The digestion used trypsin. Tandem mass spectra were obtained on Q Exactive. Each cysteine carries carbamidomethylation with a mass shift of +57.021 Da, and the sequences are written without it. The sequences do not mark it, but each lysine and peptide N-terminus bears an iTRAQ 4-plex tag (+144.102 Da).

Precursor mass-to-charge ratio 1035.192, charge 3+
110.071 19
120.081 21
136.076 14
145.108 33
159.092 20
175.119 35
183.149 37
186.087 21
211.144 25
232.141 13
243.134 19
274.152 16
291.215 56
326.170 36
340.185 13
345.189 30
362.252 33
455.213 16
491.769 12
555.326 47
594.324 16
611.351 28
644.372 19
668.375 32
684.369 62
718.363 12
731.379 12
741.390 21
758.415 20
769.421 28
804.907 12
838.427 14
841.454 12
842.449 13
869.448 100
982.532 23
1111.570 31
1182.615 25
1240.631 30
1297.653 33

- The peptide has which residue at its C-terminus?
  Arginine (R)

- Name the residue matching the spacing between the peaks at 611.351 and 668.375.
  They sit 57.024 apart, and that matches glycine (G) (residue mass 57.021).

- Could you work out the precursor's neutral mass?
  Neutral mass: 3102.554 Da; formula: (m/z − 1.00728) × 3.

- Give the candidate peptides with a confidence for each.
  EAPLEGQLEAVPLDEAGPSWTTGPPLER
ID confidence: high
Other candidates: -

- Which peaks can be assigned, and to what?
  145.108  whole tag
159.092  imm(W)
175.119  y1
183.149  PL-28 internal
186.087  GQ internal
211.144  PL internal
243.134  LE internal
274.152  b1
326.170  PLD internal
340.185  PLE internal
345.189  b2
455.213  PLDE internal
555.326  b4
594.324  y5-17
611.351  y5
668.375  y6
684.369  b5
741.390  b6
769.421  y7
841.454  a7
869.448  b7
982.532  b8
1111.570  b9
1182.615  b10
1240.631  y11
1297.653  y12

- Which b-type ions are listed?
  b1, b2, b4, b5, b6, b7, b8, b9 and b10.

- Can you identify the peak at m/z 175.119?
  m/z: 175.119 | Ion: y1 | Description: the last residue (R), charge 1+